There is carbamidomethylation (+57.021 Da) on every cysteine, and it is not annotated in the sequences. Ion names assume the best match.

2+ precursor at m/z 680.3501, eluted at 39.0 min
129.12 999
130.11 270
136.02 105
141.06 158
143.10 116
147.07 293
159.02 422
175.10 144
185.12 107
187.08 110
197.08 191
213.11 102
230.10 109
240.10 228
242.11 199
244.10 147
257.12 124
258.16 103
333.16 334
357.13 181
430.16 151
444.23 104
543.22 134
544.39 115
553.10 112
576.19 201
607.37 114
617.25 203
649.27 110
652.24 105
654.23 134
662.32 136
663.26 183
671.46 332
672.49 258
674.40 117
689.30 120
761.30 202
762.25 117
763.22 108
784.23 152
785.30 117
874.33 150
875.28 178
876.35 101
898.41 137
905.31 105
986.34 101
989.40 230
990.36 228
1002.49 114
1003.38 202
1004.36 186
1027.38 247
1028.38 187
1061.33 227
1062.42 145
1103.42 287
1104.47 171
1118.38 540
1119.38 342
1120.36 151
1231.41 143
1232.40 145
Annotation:
* 147.07 = y1 +K
* 617.25 = y5
* 874.33 = y8 +VSA
* 1231.41 = y11 +DEI
* 244.10 = b2 +QD
* 986.34 = b9
* 129.12 = y1-H2O
* 242.11 = y2-H2O
* 357.13 = y3-NH3
* 654.23 = b6-H2O
* 671.46 = prec-H2O(2+)
* 159.02 = W immonium
Hits:
  QDEIVSAWGNLK: likely
  QKNDLESLQER: unlikely
Different peptides fit this precursor.
Neutral mass: 1358.686 Da

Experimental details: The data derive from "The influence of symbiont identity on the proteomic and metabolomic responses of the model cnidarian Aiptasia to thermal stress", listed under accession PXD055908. The biological source of the sample is Exaiptasia diaphana. Experimental condition: material: host tissue fraction (symbionts removed). The proteins underwent trypsin digestion. Which instrument and fragmentation? Orbitrap Fusion Lumos and HCD. Fragment m/z values are accurate only to about 0.5.